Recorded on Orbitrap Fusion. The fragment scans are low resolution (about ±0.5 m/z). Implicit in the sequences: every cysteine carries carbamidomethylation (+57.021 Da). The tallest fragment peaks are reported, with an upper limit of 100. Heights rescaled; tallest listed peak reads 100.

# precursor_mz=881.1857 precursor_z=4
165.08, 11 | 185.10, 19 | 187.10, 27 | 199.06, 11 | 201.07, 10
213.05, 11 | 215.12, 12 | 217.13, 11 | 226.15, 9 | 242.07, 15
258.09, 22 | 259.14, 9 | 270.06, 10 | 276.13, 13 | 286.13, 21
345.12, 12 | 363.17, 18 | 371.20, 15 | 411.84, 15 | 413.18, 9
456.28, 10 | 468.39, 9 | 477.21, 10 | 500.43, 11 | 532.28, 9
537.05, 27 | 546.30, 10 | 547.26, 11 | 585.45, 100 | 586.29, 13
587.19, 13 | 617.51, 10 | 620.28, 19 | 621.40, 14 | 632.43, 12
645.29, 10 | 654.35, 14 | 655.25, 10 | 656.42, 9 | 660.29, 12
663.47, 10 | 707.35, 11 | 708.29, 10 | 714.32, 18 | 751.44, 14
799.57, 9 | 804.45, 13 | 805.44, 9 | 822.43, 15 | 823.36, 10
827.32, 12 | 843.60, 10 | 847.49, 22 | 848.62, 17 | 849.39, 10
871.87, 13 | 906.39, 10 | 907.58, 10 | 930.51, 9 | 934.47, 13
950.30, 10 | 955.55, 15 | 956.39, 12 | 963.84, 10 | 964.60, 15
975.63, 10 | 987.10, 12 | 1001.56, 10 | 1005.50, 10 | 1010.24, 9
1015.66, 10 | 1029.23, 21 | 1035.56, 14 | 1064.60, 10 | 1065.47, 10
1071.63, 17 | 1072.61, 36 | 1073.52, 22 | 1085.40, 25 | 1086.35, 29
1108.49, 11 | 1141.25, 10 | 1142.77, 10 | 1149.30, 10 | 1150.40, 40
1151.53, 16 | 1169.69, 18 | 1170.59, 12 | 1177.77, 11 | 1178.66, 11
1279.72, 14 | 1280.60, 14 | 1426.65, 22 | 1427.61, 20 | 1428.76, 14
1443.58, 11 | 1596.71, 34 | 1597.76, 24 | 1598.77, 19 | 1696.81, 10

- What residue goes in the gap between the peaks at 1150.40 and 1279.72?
  The distance between the peaks is 129.32, which fits the residue mass of glutamate (E), 129.04.

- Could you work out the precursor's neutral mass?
  The expression (m/z − 1.00728) × 4 evaluates to 3520.714 Da.

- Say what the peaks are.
  y2 +AK[+8.0142] = 226.15; y5 +AIH = 547.26; y6 +C = 707.35; y8 +NL = 934.47; y9 +T = 1035.56; y10 +D = 1150.40; y11 +E = 1279.72; y12 +F = 1426.65; y14 +GL = 1596.71; b2 +FQ = 276.13; b6 = 620.28; b7 +M = 751.44; b8 +A = 822.43; b2-H2O = 258.09; b3-H2O or y3-H2O = 345.12; y3 or b3 = 363.17; b8 M+1 = 823.36; y10 M+1 = 1151.53; y11 M+1 = 1280.60; y12 M+1 = 1427.61; y14 M+1 = 1597.76

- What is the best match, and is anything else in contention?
  FQSSAVMALQEASEAYLVGLFEDTNLCAIHAK[+8.0142]
Est. probability: 0.99

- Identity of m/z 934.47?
  Ion: y8. m/z: 934.47. Corresponds to the last 8 residues (NLCAIHAK), charge 1+.

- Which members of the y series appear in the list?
  y2, y5, y6, y8, y9, y10, y11, y12 and y14.

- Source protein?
  Histone H3.2 (H3C15, Q71DI3), residues 85 to 116.

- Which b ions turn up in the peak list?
  b2, b6, b7 and b8.